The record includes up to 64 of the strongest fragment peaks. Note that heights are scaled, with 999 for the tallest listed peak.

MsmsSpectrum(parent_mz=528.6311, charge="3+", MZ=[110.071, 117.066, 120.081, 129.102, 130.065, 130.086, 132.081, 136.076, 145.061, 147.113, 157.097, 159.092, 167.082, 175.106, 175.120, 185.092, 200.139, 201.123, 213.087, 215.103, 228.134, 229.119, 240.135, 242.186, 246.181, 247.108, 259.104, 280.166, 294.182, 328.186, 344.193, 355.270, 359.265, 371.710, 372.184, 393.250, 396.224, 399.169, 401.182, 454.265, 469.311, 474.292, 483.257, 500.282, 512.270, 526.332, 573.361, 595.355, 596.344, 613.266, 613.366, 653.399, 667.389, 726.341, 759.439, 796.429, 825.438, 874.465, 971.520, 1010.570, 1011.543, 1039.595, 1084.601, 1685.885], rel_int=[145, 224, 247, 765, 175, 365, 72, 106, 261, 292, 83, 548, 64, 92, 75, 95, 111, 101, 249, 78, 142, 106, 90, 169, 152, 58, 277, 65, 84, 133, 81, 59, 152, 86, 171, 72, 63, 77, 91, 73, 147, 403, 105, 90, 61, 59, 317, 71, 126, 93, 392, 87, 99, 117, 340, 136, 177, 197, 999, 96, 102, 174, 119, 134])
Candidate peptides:
  SGNLKIPDWVDLVK | confident
PTMs: none | Formula: C73H118N18O21 | Source protein: 40S ribosomal protein S19 (NEMVEDRAFT_v1g172396, A7SN77) | Residues: 26-39 | Protein's organism: Nematostella vectensis | Stretches of unproven order: S1-G2
Peaks accounted for: 117.066 (a(2)); 129.102 (y(1)-H2O); 130.086 (y(1)-NH3); 145.061 (b(2)); 147.113 (y(1)); 159.092 (imm(W)); 185.092 (PD-CO internal); 200.139 (NL-CO internal); 201.123 (DL-CO internal); 213.087 (PD internal); 215.103 (VD internal); 228.134 (NL internal); 229.119 (DL internal); 242.186 (LK internal); 246.181 (y(2)); 259.104 (b(3)); 328.186 (VDL internal); 344.193 (a(4)); 355.270 (LKI internal); 359.265 (y(3)); 371.710 (y(6)-NH3^2); 372.184 (b(4)); 399.169 (PDW internal); 401.182 (DWV internal); 454.265 (KIPD internal); 469.311 (NLKI internal); 474.292 (y(4)); 483.257 (b(5)-NH3); 500.282 (b(5)); 573.361 (y(5)); 595.355 (b(6)-H2O); 596.344 (b(6)-NH3); 613.266 (PDWVD internal); 613.366 (b(6)); 726.341 (PDWVDL internal); 759.439 (y(6)); 825.438 (b(8)); 874.465 (y(7)); 971.520 (y(8)); 1084.601 (y(9))

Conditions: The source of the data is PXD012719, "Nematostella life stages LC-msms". Derived from Nematostella vectensis. The protease here was trypsin. Measured on Q Exactive. Note that fragments of known charge are reported as if singly charged.